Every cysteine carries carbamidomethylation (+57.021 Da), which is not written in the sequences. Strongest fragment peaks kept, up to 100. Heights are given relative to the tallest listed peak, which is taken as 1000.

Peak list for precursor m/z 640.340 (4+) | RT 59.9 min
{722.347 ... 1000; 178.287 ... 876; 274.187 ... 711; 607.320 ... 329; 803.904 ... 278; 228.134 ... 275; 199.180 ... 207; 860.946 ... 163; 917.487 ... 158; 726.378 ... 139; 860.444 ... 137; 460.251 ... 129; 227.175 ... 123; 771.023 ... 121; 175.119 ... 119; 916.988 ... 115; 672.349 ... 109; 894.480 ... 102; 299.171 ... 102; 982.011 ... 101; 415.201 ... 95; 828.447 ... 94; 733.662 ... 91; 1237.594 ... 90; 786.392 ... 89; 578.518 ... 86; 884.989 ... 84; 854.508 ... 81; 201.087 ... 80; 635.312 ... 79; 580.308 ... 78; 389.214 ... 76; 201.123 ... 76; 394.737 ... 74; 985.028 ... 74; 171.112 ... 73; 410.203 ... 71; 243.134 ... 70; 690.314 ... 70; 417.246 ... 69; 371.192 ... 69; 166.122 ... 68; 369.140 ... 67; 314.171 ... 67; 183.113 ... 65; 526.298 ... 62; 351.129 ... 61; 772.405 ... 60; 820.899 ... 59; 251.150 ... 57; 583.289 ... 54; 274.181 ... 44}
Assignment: GAVQGIAELITRPGLM(ox)NVDFADVR
Probability: 90%
Other candidates: -
Molecular formula: C111H184N32O35S
Calculated mass: 2557.3323 Da
Bond coverage: 11 of 23
Species: Escherichia coli
Neutral mass: 2557.331 Da
Peaks accounted for: 175.119 = y1; 274.187 = y2; 389.214 = y3; 460.251 = y4; 607.320 = y5; 722.347 = y6; 803.904 = y14++; 860.444 = y15++; 916.988 = y16++; 228.134 = b3; 526.298 = b6; 726.378 = b8; 828.447 = y15-CH4SO++; 884.989 = y16-CH4SO++; 580.308 = b7-NH3; 171.112 = internal AV; 199.180 = internal LI-CO; 201.087 = internal AE; 227.175 = internal LI; 243.134 = internal EL; 299.171 = internal AVQ; 314.171 = internal IAE; 371.192 = internal GIAE; 415.201 = internal PGLM(ox); 860.946 = y15++ 13C; 917.487 = y16++ 13C

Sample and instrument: Species of origin: Escherichia coli. Anti-FLAG pulldown with TEV elution; sulfo-SDA crosslinking (50-1000 µM) with UV stimulation at 365 nm; LysC/trypsin digestion; Superdex peptide SEC fractionation; nanoLC on 50 cm EASY-Spray C18; Orbitrap Fusion Lumos DDA with HCD; xiSEARCH. Experimental condition: run type: fraction series; strain: K12; material: affinity pull-down eluate from cell lysate; genotype: SPA-tagged nusG; treatment: anti-FLAG pull-down, bait NusG; extract: sulfo-SDA crosslinked tryptic peptides, peptide size exclusion fraction; fraction: SEC fraction 07. Protease for the digest: trypsin. Analysis was carried out on Orbitrap Fusion Lumos.